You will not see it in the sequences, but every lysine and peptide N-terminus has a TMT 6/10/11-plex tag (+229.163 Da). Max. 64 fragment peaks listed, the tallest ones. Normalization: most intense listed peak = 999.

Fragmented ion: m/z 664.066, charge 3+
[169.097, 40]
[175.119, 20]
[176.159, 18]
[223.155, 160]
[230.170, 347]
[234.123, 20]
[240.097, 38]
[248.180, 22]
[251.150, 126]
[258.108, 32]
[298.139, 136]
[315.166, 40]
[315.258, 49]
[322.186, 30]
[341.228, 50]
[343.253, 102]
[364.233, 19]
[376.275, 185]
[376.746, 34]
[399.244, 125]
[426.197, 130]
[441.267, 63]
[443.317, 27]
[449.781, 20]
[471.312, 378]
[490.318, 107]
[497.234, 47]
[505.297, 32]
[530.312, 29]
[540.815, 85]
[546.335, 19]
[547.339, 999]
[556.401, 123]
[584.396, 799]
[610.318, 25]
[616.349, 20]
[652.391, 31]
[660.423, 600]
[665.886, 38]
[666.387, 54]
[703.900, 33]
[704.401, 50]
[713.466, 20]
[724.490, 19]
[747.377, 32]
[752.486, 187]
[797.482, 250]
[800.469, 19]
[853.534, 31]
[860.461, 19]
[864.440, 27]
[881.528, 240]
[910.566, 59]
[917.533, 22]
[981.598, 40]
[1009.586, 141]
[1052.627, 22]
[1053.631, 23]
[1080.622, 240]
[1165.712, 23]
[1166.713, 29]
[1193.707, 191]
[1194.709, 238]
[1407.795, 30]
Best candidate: LQIPAEQALHIGNK (secure)
Modifications: only the fixed ones
Elemental formula: C84[13C]8H154N22[15N]2O24
Monoisotopic mass: 1989.1777 Da
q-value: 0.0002
Residues the ladder does not order: P4-A5
Assigned peaks:
  547.339 y3
  584.396 b3
  660.423 y4
  471.312 b2
  230.170 cleaved tag
  797.482 y5
  881.528 b6
  1080.622 b8
  1194.709 b9 iso1
  1193.707 b9
  752.486 b5
  376.275 y1
  223.155 internal LH-CO
  1009.586 b7
  298.139 internal PAE
  426.197 internal PAEQ
  251.150 internal LH
  399.244 y5++
  556.401 a3
  490.318 y2
  343.253 b1
  910.566 y6
  666.387 b10++ iso1
  704.401 y11++ iso1
  315.258 a1
  497.234 internal PAEQA
  169.097 internal PA
  981.598 y7
  240.097 internal EQ-H2O
  665.886 b10++
  703.900 y11++
  258.108 internal EQ
  853.534 a6
  322.186 internal ALH
  1166.713 a9 iso1
  530.312 y3-NH3
  443.317 a2
  610.318 internal PAEQAL
  1053.631 a8 iso1
  1165.712 a9
  1052.627 a8
  364.233 internal LHI
  724.490 a5

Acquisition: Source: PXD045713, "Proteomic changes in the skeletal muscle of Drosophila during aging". The sample material stems from Drosophila melanogaster. Recorded for this sample: run type: fraction series; strain: w1118; material: thorax (skeletal muscle), male; mixed conditions: age 1 week and 8 weeks; fraction: 2. Proteins were cut into peptides with trypsin. MS instrument: Orbitrap Fusion | fragmentation: HCD.